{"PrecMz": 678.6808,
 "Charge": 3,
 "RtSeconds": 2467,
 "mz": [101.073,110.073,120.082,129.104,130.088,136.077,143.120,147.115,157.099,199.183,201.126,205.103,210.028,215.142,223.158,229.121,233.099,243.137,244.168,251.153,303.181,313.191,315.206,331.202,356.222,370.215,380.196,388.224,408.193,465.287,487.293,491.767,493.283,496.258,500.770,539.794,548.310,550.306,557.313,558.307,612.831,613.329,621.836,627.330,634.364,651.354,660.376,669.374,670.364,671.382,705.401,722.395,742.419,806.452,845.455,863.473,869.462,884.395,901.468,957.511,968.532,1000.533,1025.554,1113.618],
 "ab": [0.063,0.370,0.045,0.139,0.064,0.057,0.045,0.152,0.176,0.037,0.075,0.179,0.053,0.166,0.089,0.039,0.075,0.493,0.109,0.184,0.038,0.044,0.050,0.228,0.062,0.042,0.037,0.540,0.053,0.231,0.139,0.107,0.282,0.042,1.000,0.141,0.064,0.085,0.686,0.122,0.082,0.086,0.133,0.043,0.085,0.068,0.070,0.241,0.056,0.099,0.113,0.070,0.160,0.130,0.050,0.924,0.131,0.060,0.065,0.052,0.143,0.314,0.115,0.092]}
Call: TMTTVHAYTASQALQDAPK, probable, 90%
Mods: none
Molecular formula: C87H140N24O30S
Theoretical neutral mass: 2032.9888 Da
Cleavages seen: 7 of 18
Precursor neutral mass: 2033.021 Da
Termini: one end was not made by the enzyme
Stretches of unproven order: T1-M2, T3-A10, S11-Q12, L14-D16
Peak annotations:
* 147.115 = y1
* 244.168 = y2
* 315.206 = y3
* 671.382 = y6
* 742.419 = y7
* 957.511 = y9
* 901.468 = y17²⁺
* 233.099 = b2
* 129.104 = y1-H2O
* 130.088 = y1-NH3
* 205.103 = a2
* 101.073 = imm Q
* 110.073 = imm H
* 136.077 = imm Y

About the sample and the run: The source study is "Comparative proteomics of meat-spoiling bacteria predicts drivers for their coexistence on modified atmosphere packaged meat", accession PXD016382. The peptides result from digestion with trypsin. The peptide ions were fragmented by HCD; the mass spectrometer was Q Exactive HF-X.